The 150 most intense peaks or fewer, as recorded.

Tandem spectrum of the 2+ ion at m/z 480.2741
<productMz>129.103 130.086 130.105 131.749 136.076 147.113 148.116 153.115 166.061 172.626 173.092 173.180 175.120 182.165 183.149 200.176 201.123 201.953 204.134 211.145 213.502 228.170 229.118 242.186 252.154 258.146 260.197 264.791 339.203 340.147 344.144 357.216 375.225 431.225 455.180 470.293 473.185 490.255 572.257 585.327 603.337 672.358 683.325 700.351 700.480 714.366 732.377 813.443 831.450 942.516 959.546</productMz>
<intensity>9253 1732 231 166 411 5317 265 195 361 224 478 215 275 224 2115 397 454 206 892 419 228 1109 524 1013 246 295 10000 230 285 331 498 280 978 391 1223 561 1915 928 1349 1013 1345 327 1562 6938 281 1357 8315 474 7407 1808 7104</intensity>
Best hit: KVELDDIK
Confidence: confident, 99%
Elemental formula: C42H74N10O15
Protein match: Tubulin polymerization-promoting protein homolog (LOC113501280, A0A7E5WCP9)
Location: 119-126
Fragment annotation: y1-H2O 129.10, y1-NH3 130.09, y1-H2O isotope 130.11, y1 147.11, y1 isotope 148.12, a2 200.18, internal VE-CO 201.12, b2-NH3 211.15, b2 228.17, internal VE 229.12, y2-H2O 242.19, y2 260.20, b3-H2O 339.20, internal LDD 344.14, b3 357.22, y3 375.23, b4 470.29, y4 490.26, b5 585.33, y5 603.34, a6 672.36, b6-NH3 683.33, b6 700.35, y6-H2O 714.37, y6 732.38, b7 813.44, y7 831.45, prec 959.55

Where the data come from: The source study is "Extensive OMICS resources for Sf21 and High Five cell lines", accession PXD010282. Species in the dataset: Spodoptera frugiperda and Trichoplusia ni. The protease used was trypsin. The peak lists were processed by MaxQuant, which moves fragments of known charge to their 1+ m/z.